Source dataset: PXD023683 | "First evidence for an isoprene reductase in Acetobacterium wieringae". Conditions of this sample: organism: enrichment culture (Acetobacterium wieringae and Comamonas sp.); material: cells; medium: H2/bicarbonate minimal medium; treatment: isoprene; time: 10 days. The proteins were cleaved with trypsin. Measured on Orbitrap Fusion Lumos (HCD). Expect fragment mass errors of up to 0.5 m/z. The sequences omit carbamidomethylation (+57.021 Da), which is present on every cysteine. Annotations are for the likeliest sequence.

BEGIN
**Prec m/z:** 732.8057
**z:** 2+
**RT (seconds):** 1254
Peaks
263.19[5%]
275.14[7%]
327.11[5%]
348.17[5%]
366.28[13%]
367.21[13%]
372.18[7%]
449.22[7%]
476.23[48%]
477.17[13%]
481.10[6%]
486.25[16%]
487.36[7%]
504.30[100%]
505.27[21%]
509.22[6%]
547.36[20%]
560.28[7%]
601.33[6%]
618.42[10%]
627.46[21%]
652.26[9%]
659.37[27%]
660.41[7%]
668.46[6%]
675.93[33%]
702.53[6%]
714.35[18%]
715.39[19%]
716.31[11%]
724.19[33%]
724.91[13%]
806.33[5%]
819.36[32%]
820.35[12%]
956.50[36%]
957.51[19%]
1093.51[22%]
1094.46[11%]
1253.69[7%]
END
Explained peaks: 449.22: y4, 659.37: y6 +PI, 819.36: y7 +C, 956.50: y8 +H, 1093.51: y9 +H, 547.36: y9^2+, 1253.69: y10 +C, 627.46: y10^2+, 675.93: y11^2+ +P, 372.18: b3 +NPC, 509.22: b4 +H, 806.33: b6 +HC, 481.10: a4, 618.42: a5, 724.19: precursor-H2O^2+, 660.41: y6 M+1, 820.35: y7 M+1, 957.51: y8 M+1, 1094.46: y9 M+1
Proposed peptide: NPCHHCPIGCGR 99%
Molecular formula: C57H89N23O17S3
Explained intensity: 48%
Bond coverage: 7 of 11
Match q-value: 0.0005
Precursor neutral mass: 1463.597 Da
Order not shown by the fragments: P7-I8, G9-R12